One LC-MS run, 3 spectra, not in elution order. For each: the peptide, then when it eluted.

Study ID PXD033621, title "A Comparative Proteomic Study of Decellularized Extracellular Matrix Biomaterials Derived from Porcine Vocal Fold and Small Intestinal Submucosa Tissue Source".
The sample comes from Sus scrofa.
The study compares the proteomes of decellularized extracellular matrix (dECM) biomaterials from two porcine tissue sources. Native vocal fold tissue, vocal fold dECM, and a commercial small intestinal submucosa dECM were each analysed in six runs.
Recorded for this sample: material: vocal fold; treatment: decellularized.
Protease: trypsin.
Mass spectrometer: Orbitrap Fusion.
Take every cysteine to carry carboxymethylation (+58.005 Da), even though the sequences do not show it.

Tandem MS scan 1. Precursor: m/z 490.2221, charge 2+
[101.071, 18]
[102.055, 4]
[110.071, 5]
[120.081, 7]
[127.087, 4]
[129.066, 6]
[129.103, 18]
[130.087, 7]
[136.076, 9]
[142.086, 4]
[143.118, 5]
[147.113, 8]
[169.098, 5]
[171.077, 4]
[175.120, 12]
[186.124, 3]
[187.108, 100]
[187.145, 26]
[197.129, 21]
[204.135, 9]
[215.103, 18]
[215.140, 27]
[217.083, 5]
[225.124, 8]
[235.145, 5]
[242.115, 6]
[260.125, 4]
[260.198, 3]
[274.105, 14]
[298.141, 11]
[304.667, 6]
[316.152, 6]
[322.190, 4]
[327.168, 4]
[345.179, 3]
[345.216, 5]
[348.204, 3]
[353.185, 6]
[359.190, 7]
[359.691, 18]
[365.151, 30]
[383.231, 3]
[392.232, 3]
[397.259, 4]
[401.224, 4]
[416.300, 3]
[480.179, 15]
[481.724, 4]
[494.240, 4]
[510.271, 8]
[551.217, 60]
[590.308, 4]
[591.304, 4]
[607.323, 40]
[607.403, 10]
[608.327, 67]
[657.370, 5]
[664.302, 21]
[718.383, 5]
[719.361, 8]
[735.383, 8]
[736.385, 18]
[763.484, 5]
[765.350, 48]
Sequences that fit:
1. DVTIADCGK 99%
Identified fragments: 147.113 is y(1) +K, 204.135 is y(2) +G, 365.151 is y(3) +C, 480.179 is y(4) +D, 551.217 is y(5) +A, 664.302 is y(6) +I, 765.350 is y(7) +T, 215.103 is b(2) +DV, 316.152 is b(3) +T, 129.103 is y(1)-H2O, 130.087 is y(1)-NH3, 186.124 is y(2)-H2O, 298.141 is b(3)-H2O, 187.108 is a(2), 187.145 is int(TI-CO), 197.129 is int(TI-H2O), 215.140 is int(TI)
Elution time: 26.1 minutes

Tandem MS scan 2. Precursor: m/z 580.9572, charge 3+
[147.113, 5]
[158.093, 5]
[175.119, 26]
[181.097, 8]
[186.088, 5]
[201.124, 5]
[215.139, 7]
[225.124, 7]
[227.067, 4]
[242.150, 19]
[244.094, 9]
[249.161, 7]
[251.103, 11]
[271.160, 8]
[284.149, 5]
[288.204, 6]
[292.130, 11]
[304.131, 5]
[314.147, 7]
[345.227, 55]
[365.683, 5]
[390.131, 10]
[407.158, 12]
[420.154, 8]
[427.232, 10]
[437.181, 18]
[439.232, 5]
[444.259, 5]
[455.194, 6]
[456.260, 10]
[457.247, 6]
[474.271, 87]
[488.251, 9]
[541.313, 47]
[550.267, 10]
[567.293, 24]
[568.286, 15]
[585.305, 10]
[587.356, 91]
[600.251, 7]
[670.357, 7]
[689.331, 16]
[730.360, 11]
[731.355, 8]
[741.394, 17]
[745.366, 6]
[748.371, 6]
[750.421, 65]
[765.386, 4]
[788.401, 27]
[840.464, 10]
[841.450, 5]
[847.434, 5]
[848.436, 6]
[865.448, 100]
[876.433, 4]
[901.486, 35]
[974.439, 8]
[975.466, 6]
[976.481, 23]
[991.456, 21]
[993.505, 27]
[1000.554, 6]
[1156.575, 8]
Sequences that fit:
1. IQGQGTYQDYLEGLR 99%
Identified fragments: 175.119 is y(1) +R, 288.204 is y(2) +L, 345.227 is y(3) +G, 474.271 is y(4) +E, 587.356 is y(5) +L, 750.421 is y(6) +Y, 865.448 is y(7) +D, 993.505 is y(8) +Q, 1156.575 is y(9) +Y, 242.150 is b(2) +IQ, 427.232 is b(4) +GQ, 585.305 is b(6) +GT, 748.371 is b(7) +Y, 876.433 is b(8) +Q, 991.456 is b(9) +D, 158.093 is y(1)-NH3, 456.260 is y(4)-H2O, 457.247 is y(4)-NH3, 847.434 is y(7)-H2O, 976.481 is y(8)-NH3, 488.251 is y(8)-H2O^2, 225.124 is b(2)-NH3, 567.293 is b(6)-H2O, 730.360 is b(7)-H2O, 974.439 is b(9)-NH3, 848.436 is a(8), 186.088 is int(QG), 244.094 is int(QD), 292.130 is int(YQ), 314.147 is int(QGQ), 407.158 is int(YQD)
Elution time: 74.6 minutes

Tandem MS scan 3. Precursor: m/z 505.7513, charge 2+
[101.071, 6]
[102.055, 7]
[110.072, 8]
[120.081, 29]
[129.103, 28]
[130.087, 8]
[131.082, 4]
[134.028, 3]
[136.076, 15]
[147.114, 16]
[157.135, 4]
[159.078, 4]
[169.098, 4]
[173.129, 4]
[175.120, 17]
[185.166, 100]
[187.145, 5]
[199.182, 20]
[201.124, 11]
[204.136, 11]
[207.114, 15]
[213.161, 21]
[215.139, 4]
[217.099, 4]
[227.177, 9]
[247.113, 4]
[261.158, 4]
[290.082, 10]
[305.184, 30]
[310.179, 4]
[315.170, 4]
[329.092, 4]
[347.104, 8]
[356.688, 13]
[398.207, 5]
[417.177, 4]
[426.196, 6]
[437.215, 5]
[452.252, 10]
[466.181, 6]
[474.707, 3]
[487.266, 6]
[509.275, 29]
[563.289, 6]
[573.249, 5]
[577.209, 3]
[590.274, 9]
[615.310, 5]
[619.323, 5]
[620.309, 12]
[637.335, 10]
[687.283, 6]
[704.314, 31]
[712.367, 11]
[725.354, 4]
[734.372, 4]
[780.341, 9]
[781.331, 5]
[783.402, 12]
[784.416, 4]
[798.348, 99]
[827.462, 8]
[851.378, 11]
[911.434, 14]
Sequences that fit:
1. VICQGFTGK 99%
Identified fragments: 147.114 is y(1) +K, 204.136 is y(2) +G, 305.184 is y(3) +T, 452.252 is y(4) +F, 509.275 is y(5) +G, 637.335 is y(6) +Q, 798.348 is y(7) +C, 911.434 is y(8) +I, 213.161 is b(2) +VI, 129.103 is y(1)-H2O, 130.087 is y(1)-NH3, 619.323 is y(6)-H2O, 620.309 is y(6)-NH3, 780.341 is y(7)-H2O, 781.331 is y(7)-NH3, 185.166 is a(2), 131.082 is int(TG-CO), 159.078 is int(TG), 290.082 is int(CQ), 347.104 is int(CQG), 101.071 is Q immonium, 120.081 is F immonium
Elution time: 29.6 minutes